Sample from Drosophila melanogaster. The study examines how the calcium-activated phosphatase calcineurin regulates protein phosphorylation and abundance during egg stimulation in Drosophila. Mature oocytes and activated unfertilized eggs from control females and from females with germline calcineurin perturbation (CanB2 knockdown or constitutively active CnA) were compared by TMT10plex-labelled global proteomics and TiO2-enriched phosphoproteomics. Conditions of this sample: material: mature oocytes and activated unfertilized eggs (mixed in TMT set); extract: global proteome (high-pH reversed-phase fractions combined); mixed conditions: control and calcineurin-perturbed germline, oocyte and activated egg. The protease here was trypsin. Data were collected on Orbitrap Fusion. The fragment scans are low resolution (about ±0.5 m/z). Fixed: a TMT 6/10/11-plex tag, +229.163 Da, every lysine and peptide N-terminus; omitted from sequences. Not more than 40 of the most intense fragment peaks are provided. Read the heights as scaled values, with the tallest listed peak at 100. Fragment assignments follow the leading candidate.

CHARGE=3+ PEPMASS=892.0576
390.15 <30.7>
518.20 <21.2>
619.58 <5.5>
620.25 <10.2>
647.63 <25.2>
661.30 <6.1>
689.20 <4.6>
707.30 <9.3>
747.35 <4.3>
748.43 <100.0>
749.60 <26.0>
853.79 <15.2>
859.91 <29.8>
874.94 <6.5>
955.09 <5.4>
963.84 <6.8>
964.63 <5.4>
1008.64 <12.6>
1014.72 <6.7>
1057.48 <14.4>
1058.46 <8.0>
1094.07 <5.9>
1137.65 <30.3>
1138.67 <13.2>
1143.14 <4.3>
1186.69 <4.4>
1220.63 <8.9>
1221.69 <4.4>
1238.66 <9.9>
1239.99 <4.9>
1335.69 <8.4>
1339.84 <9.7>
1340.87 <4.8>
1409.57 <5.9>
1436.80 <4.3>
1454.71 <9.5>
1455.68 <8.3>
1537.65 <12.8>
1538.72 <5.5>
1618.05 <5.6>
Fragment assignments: 390.15 (y3+), 518.20 (y4+), 647.63 (y5+), 1057.48 (y8+), 1335.69 (y10+), 1537.65 (y12+), 963.84 (y15++), 748.43 (b4+), 1008.64 (b6+), 1137.65 (b7+), 1238.66 (b8+), 1339.84 (b9+), 1454.71 (b10+), 1618.05 (b11+), 1014.72 (b14++), 1143.14 (b16++), 1186.69 (b17++), 619.58 (y10-H3PO4++), 955.09 (y15-H2O++), 661.30 (b9-H2O++), 1094.07 (b16-H3PO4++), 620.25 (b3+ or b8++), 1220.63 (y9+ or b8-H2O+), 749.60 (b4+ M+1), 1058.46 (y8+ M+1), 1138.67 (b7+ M+1), 1340.87 (b9+ M+1), 1455.68 (b10+ M+1), 1538.72 (y12+ M+1)
Matches:
- YNLQPYETTDYS(ph)NEEQSQR - 65%
- YNLQPYETTDY(ph)SNEEQSQR - 30%